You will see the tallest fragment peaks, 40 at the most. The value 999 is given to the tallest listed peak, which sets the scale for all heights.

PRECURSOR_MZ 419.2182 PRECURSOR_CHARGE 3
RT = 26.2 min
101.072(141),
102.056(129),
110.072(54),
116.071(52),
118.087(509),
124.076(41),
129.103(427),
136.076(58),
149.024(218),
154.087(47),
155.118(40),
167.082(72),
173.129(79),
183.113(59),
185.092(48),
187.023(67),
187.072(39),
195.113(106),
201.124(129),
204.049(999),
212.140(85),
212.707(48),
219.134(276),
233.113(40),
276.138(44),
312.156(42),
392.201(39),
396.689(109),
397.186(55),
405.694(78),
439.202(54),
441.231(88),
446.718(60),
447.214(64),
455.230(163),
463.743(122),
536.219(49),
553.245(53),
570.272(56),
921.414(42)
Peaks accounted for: 118.09: y1; 219.13: y2; 455.23: b7^2+; 101.07: imm. Q; 102.06: imm. E; 201.12: y2-H2O; 396.69: b6-H2O^2+; 212.14: b2-CH4SO; 405.69: b6^2+; 446.72: b7-NH3^2+; 136.08: imm. Y; 439.20: b3; 553.25: b4; 536.22: b4-NH3; 276.14: b2
Peptide call: KM(ox)YNKEVQTV
Probability: 99%
Modifications: oxidation on M2
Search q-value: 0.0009
Order not fixed by the main ion series: K1-M2, K5-E6

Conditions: The specimen is from Homo sapiens. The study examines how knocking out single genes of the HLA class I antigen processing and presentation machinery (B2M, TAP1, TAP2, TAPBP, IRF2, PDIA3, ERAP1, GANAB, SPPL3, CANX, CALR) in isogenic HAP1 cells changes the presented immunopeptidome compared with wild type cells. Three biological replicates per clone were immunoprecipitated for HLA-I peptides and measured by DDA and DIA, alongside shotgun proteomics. Recorded for this sample: strain: HAP1; material: cultured cells; extract: HLA class I immunopeptides (W6/32 immunoprecipitation). Undigested sample; no protease applied. The instrument was Q Exactive HF, and the fragmentation method was HCD.